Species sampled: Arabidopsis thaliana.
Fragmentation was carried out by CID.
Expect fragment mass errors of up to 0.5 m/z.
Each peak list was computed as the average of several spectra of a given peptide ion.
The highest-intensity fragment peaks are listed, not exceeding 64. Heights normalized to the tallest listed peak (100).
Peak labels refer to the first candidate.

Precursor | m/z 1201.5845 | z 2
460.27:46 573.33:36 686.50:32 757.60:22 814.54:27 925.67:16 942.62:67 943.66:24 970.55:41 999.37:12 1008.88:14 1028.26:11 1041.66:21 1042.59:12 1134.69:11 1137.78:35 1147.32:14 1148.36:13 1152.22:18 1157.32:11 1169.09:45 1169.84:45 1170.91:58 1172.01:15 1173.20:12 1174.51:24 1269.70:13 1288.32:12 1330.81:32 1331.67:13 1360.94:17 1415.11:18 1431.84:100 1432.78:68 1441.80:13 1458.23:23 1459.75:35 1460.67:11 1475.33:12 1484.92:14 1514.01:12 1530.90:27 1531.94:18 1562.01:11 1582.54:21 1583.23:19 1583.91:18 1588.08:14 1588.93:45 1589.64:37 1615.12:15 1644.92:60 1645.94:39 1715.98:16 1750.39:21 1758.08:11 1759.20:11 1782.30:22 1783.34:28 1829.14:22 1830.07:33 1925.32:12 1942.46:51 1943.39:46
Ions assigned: 1432.78 -> y12, 942.62 -> a9, 460.27 -> y4, 1588.93 -> b14, 970.55 -> b9, 573.33 -> y5, 1459.75 -> b13, 1830.07 -> b16, 686.50 -> y6, 814.54 -> y7, 757.60 -> b7, 925.67 -> y8-H2O, 1008.88 -> y17²⁺, 1441.80 -> b13-H2O, 1460.67 -> b13 iso1, 1028.26 -> y18-H2O²⁺
Ranking:
1. DTLGQEINVTC[+57.0215]EVQ[+0.9840]QLLGNNR (probable)
2. DTLGQEIN[+0.9840]VTC[+57.0215]EVQQLLGNNR (outside chance)
Modified residues: carbamidomethylation on C11 and deamidation on Q14
Elemental formula: C98H164N30O38S
Theoretical neutral mass: 2401.1544 Da
Share of listed intensity explained: 31%
Organism: Arabidopsis thaliana
Order not shown by the fragments: D1-G4, Q5-I7, N8-V9, T10-V13, G18-R21